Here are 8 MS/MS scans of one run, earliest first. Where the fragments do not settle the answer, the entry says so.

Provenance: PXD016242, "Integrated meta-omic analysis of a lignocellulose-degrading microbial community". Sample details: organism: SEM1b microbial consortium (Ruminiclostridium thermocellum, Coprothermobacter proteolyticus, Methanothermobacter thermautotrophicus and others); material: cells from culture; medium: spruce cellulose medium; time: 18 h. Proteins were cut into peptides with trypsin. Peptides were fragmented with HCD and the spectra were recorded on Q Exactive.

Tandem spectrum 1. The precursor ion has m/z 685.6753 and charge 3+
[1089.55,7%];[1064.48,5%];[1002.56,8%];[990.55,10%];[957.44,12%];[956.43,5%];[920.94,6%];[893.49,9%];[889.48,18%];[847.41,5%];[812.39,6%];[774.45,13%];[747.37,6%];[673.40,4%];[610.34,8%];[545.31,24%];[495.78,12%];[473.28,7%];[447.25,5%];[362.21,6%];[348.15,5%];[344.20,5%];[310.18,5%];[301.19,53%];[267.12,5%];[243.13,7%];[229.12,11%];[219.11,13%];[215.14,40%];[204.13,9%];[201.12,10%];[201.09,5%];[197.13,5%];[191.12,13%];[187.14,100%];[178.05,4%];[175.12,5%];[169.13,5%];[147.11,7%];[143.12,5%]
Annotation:
- y1 +R, 175.12
- y5, 473.28
- y6 +H, 610.34
- y9 +PSV, 893.49
- y9(2+), 447.25
- y10 +P, 990.55
- y10(2+), 495.78
- y11(2+) +V, 545.31
- b9, 1064.48
- a2, 267.12
Peptide call: MYTLGHDFVPPSVHAGGLR via the M+1 peak - 0.80

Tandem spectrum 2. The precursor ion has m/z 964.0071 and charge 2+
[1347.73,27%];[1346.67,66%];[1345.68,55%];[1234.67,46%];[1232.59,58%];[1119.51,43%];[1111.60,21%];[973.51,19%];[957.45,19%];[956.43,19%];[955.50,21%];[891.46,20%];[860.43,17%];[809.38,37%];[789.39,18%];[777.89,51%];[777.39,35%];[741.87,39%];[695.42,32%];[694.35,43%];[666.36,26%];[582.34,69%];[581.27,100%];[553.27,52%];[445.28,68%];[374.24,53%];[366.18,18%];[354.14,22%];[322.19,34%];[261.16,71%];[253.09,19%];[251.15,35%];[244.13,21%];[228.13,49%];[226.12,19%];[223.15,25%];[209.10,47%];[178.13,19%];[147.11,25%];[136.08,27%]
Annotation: -
Peptide call: no peptide assigned

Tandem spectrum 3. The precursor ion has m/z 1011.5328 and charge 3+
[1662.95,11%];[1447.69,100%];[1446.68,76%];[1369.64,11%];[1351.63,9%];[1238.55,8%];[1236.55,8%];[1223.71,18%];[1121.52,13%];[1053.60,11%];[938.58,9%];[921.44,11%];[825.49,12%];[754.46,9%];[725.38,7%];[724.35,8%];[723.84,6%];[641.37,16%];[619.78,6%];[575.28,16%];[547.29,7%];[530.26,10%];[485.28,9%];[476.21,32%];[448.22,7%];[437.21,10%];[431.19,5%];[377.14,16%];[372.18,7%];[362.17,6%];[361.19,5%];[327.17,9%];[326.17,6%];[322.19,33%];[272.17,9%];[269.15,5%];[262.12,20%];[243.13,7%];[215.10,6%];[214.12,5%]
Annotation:
- y2 +PR, 272.17
- y5 +GGV, 485.28
- y7 +GV, 641.37
- y8 +L, 754.46
- y9 +A, 825.49
- y10 +I, 938.58
- y11 +D, 1053.60
- y13 +GL, 1223.71
- y18, 1662.95
- b12, 1369.64
- b11-H2O, 1238.55
- b11-H2O(2+), 619.78
- b12-H2O, 1351.63
- int GVG, 214.12
- int PTGA, 327.17
Peptide call: LGENTHM(ox)NIETIPTGALGLDIALGVGGVPR via the M+1 peak - 0.85
Modified residues: oxidation on M7 | Order not shown by the fragments: L1-I12, P13-L17, G18-L19, G24-V25, G26-V28, P29-R30

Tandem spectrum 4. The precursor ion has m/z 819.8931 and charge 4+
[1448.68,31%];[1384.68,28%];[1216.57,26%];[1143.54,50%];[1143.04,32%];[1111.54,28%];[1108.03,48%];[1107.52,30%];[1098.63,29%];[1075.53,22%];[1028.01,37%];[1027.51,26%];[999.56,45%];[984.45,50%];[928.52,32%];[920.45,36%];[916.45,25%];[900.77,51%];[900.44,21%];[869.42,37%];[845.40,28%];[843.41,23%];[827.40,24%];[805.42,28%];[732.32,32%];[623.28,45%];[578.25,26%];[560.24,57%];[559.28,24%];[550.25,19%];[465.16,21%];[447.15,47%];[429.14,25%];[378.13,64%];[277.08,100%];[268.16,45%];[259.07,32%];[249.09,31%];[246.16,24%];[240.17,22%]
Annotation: -
Peptide call: unknown

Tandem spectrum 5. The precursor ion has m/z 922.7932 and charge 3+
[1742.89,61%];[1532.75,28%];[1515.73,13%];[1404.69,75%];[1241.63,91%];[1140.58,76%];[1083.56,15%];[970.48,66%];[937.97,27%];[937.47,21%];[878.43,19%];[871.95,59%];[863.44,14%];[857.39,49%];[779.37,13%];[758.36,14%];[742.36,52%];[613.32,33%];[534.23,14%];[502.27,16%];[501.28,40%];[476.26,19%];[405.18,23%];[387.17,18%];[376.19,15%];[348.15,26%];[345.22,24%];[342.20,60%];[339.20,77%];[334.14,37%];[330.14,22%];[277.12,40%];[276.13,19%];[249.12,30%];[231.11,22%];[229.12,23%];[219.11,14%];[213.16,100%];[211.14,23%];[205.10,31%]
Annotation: -
Peptide call: no confident match

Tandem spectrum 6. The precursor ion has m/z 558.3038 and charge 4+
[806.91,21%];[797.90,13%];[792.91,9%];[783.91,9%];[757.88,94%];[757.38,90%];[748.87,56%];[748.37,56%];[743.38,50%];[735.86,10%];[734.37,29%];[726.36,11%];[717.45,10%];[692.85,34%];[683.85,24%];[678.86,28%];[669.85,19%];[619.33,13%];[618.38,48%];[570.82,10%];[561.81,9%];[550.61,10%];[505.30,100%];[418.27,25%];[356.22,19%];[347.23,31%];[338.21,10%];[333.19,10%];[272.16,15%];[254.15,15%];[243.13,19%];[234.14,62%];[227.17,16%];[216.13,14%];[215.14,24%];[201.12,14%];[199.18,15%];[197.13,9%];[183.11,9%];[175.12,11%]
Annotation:
- y2 +SK, 234.14
- y3 +L, 347.23
- y4 +A, 418.27
- y5 +S, 505.30
- y6 +L, 618.38
- y7 +V, 717.45
- b2 +EL, 243.13
- b3 +L, 356.22
- y2-H2O, 216.13
- y4-NH3(2+), 201.12
- b3-H2O, 338.21
- a2, 215.14
- int LSA-H2O, 254.15
- int LSA, 272.16
Peptide call: ELLLIPGPTPVSEEVLSALSK with a calcium ion in place of two protons (+37.947 Da) (unlocalised) - 0.40

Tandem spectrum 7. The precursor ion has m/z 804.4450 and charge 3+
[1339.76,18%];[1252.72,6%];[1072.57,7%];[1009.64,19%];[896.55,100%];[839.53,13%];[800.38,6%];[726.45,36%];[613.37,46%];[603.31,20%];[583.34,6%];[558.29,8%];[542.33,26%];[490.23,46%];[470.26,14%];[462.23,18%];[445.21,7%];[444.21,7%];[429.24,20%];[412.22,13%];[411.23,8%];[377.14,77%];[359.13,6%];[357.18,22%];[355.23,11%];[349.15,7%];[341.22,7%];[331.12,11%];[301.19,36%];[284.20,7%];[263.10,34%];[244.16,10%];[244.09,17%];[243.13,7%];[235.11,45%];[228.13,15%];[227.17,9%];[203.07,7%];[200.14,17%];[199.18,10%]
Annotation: -
Peptide call: unknown

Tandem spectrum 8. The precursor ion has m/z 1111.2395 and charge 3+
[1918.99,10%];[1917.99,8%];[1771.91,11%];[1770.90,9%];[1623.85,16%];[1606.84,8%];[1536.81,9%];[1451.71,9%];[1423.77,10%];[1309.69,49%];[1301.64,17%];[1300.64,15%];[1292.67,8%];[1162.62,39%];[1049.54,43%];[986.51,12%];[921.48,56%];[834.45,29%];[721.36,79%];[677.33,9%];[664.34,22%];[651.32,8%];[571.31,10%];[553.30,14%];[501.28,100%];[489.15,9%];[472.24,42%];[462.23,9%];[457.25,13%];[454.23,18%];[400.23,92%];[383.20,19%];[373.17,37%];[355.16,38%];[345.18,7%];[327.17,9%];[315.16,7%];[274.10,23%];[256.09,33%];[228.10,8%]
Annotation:
- y3 +PQR, 400.23
- y4 +T, 501.28
- y5 +Y, 664.34
- y6 +G, 721.36
- y7 +L, 834.45
- y8 +S, 921.48
- y9 +Q, 1049.54
- y10 +L, 1162.62
- y11 +F, 1309.69
- y13 +NL, 1536.81
- y14 +S, 1623.85
- y15 +F, 1770.90
- y16 +F, 1917.99
- b3 +DGT, 274.10
- b4 +V, 373.17
- b5 +V, 472.24
- b6 +V, 571.31
- b10, 986.51
- b13 +ENA, 1300.64
- y3-NH3, 383.20
- y11-NH3, 1292.67
- b3-H2O, 256.09
- b4-H2O, 355.16
- b5-H2O, 454.23
- b6-H2O, 553.30
- a4, 345.18
- int SNL, 315.16
- int TPQ, 327.17
- int FSNL, 462.23
- b13 iso1, 1301.64
- y15 iso1, 1771.91
- y16 iso1, 1918.99
Peptide call: DGTVVVTSNLENALFFSNLFLQSLGYTPQR via the M+1 peak - 0.98
Modified residues: none | Order not shown by the fragments: D1-T3, T7-L10, E11-A13, N18-L19, P28-R30